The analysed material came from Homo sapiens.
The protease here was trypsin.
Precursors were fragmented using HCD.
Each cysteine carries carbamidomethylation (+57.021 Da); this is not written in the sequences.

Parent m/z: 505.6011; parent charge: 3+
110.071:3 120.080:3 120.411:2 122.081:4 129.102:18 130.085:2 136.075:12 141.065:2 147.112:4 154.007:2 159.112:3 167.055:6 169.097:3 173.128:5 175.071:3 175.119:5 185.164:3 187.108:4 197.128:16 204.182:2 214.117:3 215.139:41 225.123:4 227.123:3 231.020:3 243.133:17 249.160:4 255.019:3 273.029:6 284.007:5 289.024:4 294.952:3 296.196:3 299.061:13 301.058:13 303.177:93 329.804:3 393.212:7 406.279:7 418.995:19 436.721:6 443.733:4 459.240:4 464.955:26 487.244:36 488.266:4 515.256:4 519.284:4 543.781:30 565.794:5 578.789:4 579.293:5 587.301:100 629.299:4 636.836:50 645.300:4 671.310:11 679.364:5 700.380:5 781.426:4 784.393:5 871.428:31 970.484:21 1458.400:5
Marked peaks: 175.119 y1, 303.177 y2, 515.256 y4, 629.299 y5, 436.721 y7^2, 487.244 y8^2, 543.781 y9^2, 587.301 y10^2, 636.836 y11^2, 243.133 b2, 578.789 y10-NH3^2, 225.123 b2-H2O, 215.139 a2, 159.112 int(VS-CO), 169.097 int(VS-H2O), 187.108 int(VS), 579.293 y10-NH3^2 iso1
Peptide call: ELVSLTSRNPDQR (firm, 99%)
Formula: C62H107N21O23
Monoisotopic mass: 1513.7849 Da
Source protein: F-box only protein 34 (FBXO34, Q9NWN3)
Protein positions: 438-450
Protein's organism: Homo sapiens
Neutral mass: 1513.781 Da
Stretches of unproven order: E1-L2, S7-R8, P10-D11